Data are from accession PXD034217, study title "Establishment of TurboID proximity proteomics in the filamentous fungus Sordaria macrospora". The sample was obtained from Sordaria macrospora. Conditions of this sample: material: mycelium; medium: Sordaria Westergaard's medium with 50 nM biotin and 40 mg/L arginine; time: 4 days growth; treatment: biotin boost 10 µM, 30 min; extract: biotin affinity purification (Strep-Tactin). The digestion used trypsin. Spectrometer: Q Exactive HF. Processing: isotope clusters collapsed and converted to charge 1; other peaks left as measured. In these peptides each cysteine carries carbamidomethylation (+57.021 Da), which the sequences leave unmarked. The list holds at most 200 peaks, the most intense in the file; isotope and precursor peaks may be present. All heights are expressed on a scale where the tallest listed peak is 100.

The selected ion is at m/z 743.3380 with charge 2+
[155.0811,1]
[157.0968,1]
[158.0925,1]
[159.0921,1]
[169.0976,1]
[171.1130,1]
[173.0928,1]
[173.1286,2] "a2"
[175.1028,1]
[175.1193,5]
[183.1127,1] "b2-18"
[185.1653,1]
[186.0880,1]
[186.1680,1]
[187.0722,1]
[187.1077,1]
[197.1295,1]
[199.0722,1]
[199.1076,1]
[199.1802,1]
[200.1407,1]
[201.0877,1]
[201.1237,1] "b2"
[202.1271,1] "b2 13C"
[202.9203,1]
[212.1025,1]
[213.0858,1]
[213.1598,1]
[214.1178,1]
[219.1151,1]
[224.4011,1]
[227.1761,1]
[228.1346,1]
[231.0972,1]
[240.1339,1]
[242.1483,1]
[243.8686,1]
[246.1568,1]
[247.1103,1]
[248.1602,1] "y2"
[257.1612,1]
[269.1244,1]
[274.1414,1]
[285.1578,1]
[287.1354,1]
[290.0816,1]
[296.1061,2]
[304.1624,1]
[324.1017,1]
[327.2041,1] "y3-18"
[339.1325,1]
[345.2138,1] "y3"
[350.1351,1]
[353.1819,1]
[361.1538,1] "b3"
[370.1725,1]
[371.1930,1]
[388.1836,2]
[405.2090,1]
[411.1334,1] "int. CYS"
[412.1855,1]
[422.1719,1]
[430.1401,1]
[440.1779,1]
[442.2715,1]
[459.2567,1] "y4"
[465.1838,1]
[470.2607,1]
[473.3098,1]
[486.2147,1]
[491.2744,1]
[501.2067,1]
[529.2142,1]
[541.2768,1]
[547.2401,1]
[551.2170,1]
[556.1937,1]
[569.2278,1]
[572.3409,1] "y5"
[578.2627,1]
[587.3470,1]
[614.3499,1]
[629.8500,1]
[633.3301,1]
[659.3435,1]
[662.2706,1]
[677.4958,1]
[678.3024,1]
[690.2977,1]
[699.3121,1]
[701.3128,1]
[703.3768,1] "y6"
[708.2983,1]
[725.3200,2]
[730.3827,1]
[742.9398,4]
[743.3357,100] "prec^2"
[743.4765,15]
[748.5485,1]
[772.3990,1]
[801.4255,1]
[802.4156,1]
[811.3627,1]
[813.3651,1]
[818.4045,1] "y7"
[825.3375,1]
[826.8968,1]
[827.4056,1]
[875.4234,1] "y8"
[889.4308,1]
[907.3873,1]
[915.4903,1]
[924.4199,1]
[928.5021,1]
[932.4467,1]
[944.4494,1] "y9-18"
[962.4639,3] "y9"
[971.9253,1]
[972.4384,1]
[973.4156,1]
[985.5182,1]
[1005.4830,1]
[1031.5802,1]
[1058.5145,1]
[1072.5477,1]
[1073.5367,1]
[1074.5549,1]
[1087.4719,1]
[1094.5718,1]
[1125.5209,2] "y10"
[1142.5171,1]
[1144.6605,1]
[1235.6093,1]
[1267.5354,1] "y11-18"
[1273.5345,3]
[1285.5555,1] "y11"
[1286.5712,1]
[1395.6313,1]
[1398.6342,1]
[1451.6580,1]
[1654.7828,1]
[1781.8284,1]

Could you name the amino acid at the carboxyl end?
The residue is lysine (K).

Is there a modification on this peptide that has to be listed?
No reportable modification.

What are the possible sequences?
TVCYSGDMLNPTK 0.99